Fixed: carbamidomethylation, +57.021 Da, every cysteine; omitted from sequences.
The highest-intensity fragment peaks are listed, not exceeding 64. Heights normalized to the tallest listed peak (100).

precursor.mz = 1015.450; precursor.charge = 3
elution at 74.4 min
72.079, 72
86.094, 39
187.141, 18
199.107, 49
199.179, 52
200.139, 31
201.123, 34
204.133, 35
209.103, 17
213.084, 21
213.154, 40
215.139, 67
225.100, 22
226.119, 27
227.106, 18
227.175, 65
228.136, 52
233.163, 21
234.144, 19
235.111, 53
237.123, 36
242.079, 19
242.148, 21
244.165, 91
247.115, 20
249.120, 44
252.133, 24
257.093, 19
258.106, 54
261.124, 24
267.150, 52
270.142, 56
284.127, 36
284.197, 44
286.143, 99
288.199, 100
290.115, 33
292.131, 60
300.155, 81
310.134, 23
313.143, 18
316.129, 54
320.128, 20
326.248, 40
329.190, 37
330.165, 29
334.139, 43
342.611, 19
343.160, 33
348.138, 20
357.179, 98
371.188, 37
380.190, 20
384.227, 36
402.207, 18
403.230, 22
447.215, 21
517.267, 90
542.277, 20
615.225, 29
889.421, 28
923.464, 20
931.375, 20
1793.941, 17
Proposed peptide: FGSYCPTTCGVADFLSTYQTGVDNDLR (0.60)
Measured neutral mass: 3043.328 Da
Peaks accounted for:
  288.199 y_2
  357.179 y_6-H2O²⁺
  517.267 y_4
  300.155 PTT internal
  72.079 imm. V
  292.131 b_3
  334.139 ADF internal
  86.094 imm. L/I
  343.160 NDL internal
  615.225 b_5
  889.421 y_8
  403.230 y_3

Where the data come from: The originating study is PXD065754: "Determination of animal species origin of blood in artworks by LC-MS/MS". Tryptic digestion (2 h, 25 °C, 50 mM NH4HCO3), C18 cleanup, dried; nanoLC on PepMap C18 trap and analytical column, formic acid water/acetonitrile gradient, ESI-Q-TOF MS/MS in positive mode, data-dependent top-10 fragmentation. Conditions of this sample: extract: tryptic peptide digest. Protease: trypsin. Source instrument: timsTOF HT.